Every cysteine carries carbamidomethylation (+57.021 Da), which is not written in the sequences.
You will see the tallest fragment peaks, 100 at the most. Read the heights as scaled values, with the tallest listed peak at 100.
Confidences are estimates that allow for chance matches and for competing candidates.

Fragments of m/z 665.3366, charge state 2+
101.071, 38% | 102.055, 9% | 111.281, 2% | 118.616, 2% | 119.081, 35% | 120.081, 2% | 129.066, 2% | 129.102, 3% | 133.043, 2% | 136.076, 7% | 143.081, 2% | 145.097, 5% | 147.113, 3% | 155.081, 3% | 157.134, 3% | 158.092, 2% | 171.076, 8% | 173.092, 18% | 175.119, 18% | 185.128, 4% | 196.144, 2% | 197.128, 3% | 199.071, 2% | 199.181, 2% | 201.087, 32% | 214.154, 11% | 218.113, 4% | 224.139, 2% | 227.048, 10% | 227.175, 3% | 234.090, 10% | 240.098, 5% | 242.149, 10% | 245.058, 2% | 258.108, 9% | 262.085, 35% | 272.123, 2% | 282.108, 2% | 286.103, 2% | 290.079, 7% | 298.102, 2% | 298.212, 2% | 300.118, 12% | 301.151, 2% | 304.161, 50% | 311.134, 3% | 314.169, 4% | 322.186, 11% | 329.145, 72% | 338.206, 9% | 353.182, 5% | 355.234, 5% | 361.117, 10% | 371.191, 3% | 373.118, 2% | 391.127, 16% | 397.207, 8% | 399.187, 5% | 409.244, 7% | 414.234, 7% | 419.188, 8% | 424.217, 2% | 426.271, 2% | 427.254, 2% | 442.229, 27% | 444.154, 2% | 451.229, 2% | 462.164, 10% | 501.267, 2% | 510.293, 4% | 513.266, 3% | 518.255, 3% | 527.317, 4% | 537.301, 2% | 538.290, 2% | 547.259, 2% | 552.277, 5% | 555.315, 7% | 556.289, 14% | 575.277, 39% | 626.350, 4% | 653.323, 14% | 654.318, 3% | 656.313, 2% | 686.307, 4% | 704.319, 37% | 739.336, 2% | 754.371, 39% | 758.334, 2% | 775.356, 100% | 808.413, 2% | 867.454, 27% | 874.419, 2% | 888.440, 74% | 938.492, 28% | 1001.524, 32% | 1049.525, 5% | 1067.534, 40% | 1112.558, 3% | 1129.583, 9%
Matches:
1. AEQLLAEGVDER, 0.99
Formula: C55H92N16O22 | Precursor error: +1.1 ppm | Explained intensity: 62% | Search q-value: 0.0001 | Observed mass: 1328.659 Da | Residues the ladder does not order: A1-E2
Annotated peaks:
- 175.119: y1
- 304.161: y2
- 419.188: y3
- 518.255: y4
- 575.277: y5
- 704.319: y6
- 775.356: y7
- 888.440: y8
- 1001.524: y9
- 501.267: y9²⁺
- 1129.583: y10
- 201.087: b2
- 329.145: b3
- 442.229: b4
- 555.315: b5
- 626.350: b6
- 158.092: y1-NH3
- 686.307: y6-H2O
- 758.334: y7-NH3
- 1112.558: y10-NH3
- 556.289: y10-H2O²⁺
- 311.134: b3-H2O
- 424.217: b4-H2O
- 537.301: b5-H2O
- 538.290: b5-NH3
- 173.092: a2
- 301.151: a3
- 414.234: a4
- 527.317: a5
- 157.134: int(LA-CO)
- 185.128: int(LA)
- 199.181: int(LL-CO)
- 214.154: int(QL-CO)
- 227.175: int(LL)
- 240.098: int(EQ-H2O)
- 242.149: int(QL)
- 258.108: int(EQ)
- 272.123: int(GVD)
- 298.212: int(LLA)
- 314.169: int(LAE)
- 353.182: int(EQL-H2O)
- 355.234: int(QLL)
- 371.191: int(EQL)
- 426.271: int(QLLA)
- 427.254: int(LLAE)
- 101.071: imm Q
- 102.055: imm E

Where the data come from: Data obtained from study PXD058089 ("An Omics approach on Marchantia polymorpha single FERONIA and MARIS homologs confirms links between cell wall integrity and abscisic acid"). The biological material was derived from Marchantia polymorpha. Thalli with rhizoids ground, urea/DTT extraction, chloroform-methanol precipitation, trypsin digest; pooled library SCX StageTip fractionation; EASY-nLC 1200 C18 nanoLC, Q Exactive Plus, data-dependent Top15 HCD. The sample: run type: fraction series; material: thallus with rhizoids; pooled conditions: Tak-1, Tak-2, Mpfer-1, Mpmri-1; extract: strong cation exchange fractionation; fraction: SCX fraction 5. Proteins were subjected to digestion with trypsin. Peptides were fragmented with HCD and the spectra were recorded on Q Exactive Plus.